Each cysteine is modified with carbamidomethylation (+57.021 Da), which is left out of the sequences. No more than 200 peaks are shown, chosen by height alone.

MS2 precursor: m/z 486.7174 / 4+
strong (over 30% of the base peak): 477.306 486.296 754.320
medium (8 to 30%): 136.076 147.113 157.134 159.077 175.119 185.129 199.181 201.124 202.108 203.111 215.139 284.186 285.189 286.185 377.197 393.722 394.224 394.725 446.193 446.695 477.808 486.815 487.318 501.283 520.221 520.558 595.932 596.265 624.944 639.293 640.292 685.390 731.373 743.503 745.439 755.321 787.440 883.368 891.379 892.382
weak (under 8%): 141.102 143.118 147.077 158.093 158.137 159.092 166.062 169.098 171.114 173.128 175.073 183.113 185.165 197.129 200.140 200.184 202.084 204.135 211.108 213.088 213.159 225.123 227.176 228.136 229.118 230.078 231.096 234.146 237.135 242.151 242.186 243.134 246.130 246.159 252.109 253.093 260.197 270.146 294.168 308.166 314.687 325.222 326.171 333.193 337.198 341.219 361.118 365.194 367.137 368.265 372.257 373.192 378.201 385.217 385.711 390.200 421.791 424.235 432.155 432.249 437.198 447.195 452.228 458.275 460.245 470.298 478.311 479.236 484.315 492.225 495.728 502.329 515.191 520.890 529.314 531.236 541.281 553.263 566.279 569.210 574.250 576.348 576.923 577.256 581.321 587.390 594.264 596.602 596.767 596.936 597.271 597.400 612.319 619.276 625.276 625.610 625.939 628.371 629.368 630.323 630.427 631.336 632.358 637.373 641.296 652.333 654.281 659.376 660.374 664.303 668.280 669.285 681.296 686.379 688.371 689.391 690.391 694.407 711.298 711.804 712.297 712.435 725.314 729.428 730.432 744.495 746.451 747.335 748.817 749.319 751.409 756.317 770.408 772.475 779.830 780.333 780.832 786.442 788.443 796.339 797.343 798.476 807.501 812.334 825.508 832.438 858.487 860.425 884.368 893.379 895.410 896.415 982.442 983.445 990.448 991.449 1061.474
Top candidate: ASGGLHNDMAVHDFDMAR, probability 99%
Calculated monoisotopic mass: 1942.8414 Da
Share of listed intensity explained: 30%
Cleavages seen: 15 of 17
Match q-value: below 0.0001
Protein's organism: Ectocarpus siliculosus
Observed mass: 1942.840 Da
Residues the ladder does not order: G4-L5, D8-M9
What each peak is: [(158.093, "y1-NH3"), (159.077, "b2"), (175.119, "y1"), (202.084, "internal SGG"), (228.136, "internal GGL"), (246.159, "y2"), (361.118, "internal NDM"), (365.194, "internal LHN"), (367.137, "internal HND"), (377.197, "y3"), (378.201, "y3 isotope"), (432.155, "internal NDMA"), (446.193, "y7++"), (446.695, "y7++ isotope"), (447.195, "y7++ 2nd isotope"), (492.225, "y4"), (495.728, "y8++"), (515.191, "internal HDFD"), (520.221, "y13+++"), (520.558, "y13+++ isotope"), (520.890, "y13+++ 2nd isotope"), (576.923, "y15+++"), (577.256, "y15+++ isotope"), (595.932, "y16+++"), (596.265, "y16+++ isotope"), (596.602, "y16+++ 2nd isotope"), (596.936, "y16+++ 3rd isotope"), (624.944, "y17+++"), (625.276, "y17+++ isotope"), (625.610, "y17+++ 2nd isotope"), (625.939, "y17+++ 3rd isotope"), (639.293, "y5"), (640.292, "y5 isotope"), (641.296, "y5 2nd isotope"), (654.281, "y11++"), (711.298, "y12++"), (711.804, "y12++ isotope"), (754.320, "y6"), (755.321, "y6 isotope"), (779.830, "y13++"), (780.333, "y13++ isotope"), (780.832, "y13++ 2nd isotope"), (883.368, "b9"), (884.368, "b9 isotope"), (891.379, "y7"), (892.382, "y7 isotope"), (893.379, "y7 2nd isotope"), (990.448, "y8"), (991.449, "y8 isotope")]

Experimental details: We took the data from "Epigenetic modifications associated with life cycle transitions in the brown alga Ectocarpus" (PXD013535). Organism: Ectocarpus siliculosus. Sample conditions: strain: Ec32; material: histones from isolated nuclei; extract: acid-extracted histones, SDS-PAGE gel band, protease digest. The peptides come from proteins digested with trypsin. The peptide ions were fragmented by HCD; the mass spectrometer was Q Exactive HF-X.